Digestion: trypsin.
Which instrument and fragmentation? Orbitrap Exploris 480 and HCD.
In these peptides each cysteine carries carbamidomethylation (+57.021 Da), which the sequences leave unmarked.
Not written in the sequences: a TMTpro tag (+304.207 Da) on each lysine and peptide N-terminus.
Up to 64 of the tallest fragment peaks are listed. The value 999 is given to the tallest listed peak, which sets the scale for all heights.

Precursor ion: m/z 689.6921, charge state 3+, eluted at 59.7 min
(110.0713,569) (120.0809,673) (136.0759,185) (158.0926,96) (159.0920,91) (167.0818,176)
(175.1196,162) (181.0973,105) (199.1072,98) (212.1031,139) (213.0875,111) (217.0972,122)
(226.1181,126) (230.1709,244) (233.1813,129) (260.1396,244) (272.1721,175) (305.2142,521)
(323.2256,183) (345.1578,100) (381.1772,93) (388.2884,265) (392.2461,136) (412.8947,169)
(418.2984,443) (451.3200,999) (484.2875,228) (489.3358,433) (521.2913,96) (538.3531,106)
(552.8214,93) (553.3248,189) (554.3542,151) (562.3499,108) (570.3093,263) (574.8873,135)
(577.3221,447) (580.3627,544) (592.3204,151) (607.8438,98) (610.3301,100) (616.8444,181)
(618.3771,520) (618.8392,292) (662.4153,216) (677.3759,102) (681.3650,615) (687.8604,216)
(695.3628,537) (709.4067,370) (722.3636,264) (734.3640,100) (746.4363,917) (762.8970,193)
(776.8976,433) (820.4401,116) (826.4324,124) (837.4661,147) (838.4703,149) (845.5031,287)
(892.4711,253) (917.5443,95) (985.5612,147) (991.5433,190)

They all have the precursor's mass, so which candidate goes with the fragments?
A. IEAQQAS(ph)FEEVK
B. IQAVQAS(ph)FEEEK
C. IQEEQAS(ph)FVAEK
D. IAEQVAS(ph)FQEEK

D
Matched b and y ions by option: 4 for A, 4 for B, 3 for C and 9 for D.

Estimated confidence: 0.99
Annotated peaks:
120.0809: imm. F
305.2142: whole tag
418.2984: b1
451.3200: y1
489.3358: b2
562.3499: y2-H2O
580.3627: y2
618.3771: b3
709.4067: y3
746.4363: b4
820.4401: y4-NH3
837.4661: y4
838.4703: y4 isotope
845.5031: b5
985.5612: b7-H3PO4